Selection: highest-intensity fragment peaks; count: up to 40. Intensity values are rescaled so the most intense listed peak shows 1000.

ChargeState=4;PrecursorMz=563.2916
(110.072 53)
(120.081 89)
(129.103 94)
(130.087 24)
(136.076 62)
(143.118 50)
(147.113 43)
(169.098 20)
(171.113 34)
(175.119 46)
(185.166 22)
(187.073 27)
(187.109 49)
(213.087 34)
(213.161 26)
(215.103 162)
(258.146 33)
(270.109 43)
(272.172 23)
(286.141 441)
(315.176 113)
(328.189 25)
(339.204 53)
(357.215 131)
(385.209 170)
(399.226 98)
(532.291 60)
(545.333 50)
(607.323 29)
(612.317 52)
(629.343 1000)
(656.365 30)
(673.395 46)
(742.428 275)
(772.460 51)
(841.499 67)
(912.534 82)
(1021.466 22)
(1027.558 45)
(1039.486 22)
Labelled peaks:
y1 +K	147.113
y5	545.333
y6 +Q	673.395
y7 +V	772.460
b6	607.323
b12	1039.486
y1-H2O	129.103
y1-NH3	130.087
y2-H2O	258.146
y3-H2O	357.215
y6-NH3	656.365
b12-H2O	1021.466
Imm-H	110.072
Candidates, best first:
* ALHEGVGSGSGSPDGAVVQGLVEK (highly likely, 90%)
Modifications: none | Elemental formula: C95H156N28O35 | Monoisotopic mass: 2249.1288 Da | Mass error: +3.8 ppm | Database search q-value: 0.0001 | From protein: Laminin subunit gamma-2 (LAMC2, Q13753) | Protein's organism: Homo sapiens | Stretches of unproven order: A1-V6, G7-S12, P13-V17, G20-E23

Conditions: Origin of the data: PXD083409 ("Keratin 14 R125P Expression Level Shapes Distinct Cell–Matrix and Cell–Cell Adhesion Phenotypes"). Sample origin: Homo sapiens. Experimental condition: material: integrin adhesion complexes from keratinocytes; time: 72 h culture; extract: DTBP-crosslinked integrin adhesion complex isolation, in-gel trypsin digestion. Cleaved with trypsin. The instrument in this experiment was Q Exactive HF.